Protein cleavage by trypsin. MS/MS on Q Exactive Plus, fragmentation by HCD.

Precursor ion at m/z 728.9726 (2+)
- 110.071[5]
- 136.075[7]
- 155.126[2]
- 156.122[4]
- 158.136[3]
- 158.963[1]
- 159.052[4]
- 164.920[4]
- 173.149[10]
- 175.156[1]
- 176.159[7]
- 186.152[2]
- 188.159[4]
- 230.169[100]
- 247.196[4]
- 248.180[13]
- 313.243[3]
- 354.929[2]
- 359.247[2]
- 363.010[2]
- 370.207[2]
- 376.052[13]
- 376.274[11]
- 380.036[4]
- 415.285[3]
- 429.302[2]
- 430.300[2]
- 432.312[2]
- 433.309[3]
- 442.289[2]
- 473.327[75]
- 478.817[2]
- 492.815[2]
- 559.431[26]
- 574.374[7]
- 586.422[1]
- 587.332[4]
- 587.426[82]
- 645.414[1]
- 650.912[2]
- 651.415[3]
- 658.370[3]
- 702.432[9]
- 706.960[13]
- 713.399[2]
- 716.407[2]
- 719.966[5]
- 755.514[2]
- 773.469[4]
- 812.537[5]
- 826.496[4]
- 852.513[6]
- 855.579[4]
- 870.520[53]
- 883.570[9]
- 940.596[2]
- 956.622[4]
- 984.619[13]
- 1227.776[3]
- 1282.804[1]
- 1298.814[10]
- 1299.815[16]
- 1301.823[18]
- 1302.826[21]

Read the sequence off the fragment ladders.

With m/z 728.9726 and charge 2+, the precursor has a neutral mass of 1455.931 Da.

y ions read from the C-terminal end; the starting point is water plus a proton (19.018):
y1 376.274: +357.256 = K(+229.16)
y2 473.327: +97.053 = P
y3 574.374: +101.047 = T
y4 645.414: +71.040 = A
y5 702.432: +57.018 = G
y6 773.469: +71.037 = A
y7 870.520: +97.051 = P
Last y ion to whole peptide (MH+): 586.42 = K(+229.16) with the terminal +229.16

With a proton (1.007) as the starting point, the b ladder from the N-terminus reads:
b1 587.426: +586.419 = K(+229.16) with the terminal +229.16
b3 755.514: +168.088 = a gap that may be A + P (this step gives no order)
b4 812.537: +57.023 = G
b5 883.570: +71.033 = A
b6 984.619: +101.049 = T
Delta mass, final b ion to full peptide (MH+ minus water): 454.31 = a gap that may be K(+229.16) + P (this step gives no order)

The matching peptide is (tmt)-K(tmt)PAGATPK(tmt); 1455.938 Da is its calculated mass.

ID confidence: 0.99
Ion assignments: 230.169 tag ion; 359.247 y1-NH3; 376.274 y1; 442.289 b5++; 473.327 y2; 492.815 b6++; 559.431 a1; 574.374 y3; 587.426 b1; 645.414 y4; 702.432 y5; 719.966 precursor-H2O++; 755.514 b3; 773.469 y6; 812.537 b4; 852.513 y7-H2O; 855.579 a5; 870.520 y7; 883.570 b5; 956.622 a6; 984.619 b6